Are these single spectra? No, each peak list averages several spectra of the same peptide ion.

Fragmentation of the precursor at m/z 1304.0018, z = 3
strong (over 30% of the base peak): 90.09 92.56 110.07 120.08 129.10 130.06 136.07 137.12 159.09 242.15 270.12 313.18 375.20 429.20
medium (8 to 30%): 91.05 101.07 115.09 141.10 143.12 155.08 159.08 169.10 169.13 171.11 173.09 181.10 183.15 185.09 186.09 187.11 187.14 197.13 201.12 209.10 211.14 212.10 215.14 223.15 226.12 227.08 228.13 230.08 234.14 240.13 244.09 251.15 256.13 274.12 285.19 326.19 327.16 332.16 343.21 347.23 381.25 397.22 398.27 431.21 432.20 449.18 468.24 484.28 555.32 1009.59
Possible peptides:
1. AGIALN[+0.9840]DNFVKLVSWYDN[+0.9840]ETGYSNKVLDLIAHISK: 0.10
2. AGIALN[+0.9840]DN[+0.9840]FVKLVSWYDNETGYSNKVLDLIAHISK: 0.10
3. AGIALN[+0.9840]DNFVKLVSWYDNETGYSN[+0.9840]KVLDLIAHISK: 0.10
4. AGIALNDN[+0.9840]FVKLVSWYDN[+0.9840]ETGYSNKVLDLIAHISK: 0.10
These differ only in where the modification sits.
Fragment matches, assuming the first:
  101.07 a2
  110.07 imm(H)
  120.08 imm(F)
  129.10 y1-H2O
  136.07 imm(Y)
  159.09 imm(W)
  234.14 y2
  242.15 b3
  285.19 a4
  313.18 b4
  347.23 y3
  484.28 y4
  555.32 y5
  1009.59 y9

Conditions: The sample originates from Escherichia coli. Fragmented by HCD.